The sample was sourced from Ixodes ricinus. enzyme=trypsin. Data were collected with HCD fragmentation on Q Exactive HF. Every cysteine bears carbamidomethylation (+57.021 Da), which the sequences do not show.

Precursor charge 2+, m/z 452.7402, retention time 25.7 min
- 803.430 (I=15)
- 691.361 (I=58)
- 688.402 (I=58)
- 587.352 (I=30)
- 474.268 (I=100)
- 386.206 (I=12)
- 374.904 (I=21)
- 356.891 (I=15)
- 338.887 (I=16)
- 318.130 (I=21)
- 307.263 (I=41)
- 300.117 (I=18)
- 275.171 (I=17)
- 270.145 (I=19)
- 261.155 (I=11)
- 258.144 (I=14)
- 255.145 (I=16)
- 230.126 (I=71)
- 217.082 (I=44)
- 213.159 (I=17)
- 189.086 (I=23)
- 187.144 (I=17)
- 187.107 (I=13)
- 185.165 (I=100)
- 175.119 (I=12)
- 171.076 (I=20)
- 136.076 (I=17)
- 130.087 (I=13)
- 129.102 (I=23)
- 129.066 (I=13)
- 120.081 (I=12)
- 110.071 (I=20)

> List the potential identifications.
TDTITTPR (99%)

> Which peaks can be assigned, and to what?
175.12 y1, 474.27 y4, 587.35 y5, 688.40 y6, 803.43 y7, 217.08 b2, 318.13 b3, 255.15 y2-NH3, 300.12 b3-H2O, 189.09 a2